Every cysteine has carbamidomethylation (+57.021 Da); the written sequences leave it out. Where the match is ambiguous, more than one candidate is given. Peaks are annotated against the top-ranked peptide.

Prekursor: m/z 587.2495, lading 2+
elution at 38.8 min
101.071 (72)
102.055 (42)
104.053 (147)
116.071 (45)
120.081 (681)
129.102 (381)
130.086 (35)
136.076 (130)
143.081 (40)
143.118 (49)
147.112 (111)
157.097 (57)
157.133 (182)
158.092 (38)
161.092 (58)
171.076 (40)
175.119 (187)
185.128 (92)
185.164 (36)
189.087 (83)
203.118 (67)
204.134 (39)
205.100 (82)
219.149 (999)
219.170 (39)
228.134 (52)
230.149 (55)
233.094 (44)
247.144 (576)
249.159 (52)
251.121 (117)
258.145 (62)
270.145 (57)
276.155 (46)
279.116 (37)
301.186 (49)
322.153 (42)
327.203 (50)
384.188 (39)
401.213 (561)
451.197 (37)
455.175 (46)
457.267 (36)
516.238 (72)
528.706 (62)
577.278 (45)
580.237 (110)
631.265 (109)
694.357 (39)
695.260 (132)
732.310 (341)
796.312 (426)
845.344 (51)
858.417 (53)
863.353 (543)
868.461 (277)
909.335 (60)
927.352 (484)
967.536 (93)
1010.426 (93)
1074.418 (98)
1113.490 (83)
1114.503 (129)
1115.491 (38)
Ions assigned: y1 175.119; y2 322.153; y3 451.197; y4 580.237; y5 695.260; y6 796.312; y7 927.352; y8 1074.418; b2 247.144; y1-NH3 158.092; y4-CH4SO 516.238; y5-CH4SO 631.265; y6-CH4SO 732.310; y7-CH4SO 863.353; y7-H2O 909.335; y7-H2O^2+ 455.175; y8-CH4SO 1010.426; y8-H2O^2+ 528.706; a2 219.149; MT-CO internal 205.100; MT internal 233.094; FM-CO internal 251.121; FM internal 279.116; imm E 102.055; imm M 104.053; imm F 120.081
Putative peptide: VFMTDEEM(+15.99)R
Confidence in the match: very strong
Competing matches: n/a
PTMs: oxidation on M8; Elemental formula: C48H76N12O18S2; Theoretical neutral mass: 1172.4842 Da; Bond coverage: 8 of 8; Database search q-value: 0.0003; Residues the ladder does not order: none

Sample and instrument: Organism: Marchantia polymorpha. Sample conditions: run type: fraction series; material: thallus with rhizoids; pooled conditions: Tak-1, Tak-2, Mpfer-1, Mpmri-1; extract: strong cation exchange fractionation; fraction: SCX fraction 5. Digestion enzyme: trypsin. Fragment spectra were generated by HCD and measured on Q Exactive Plus.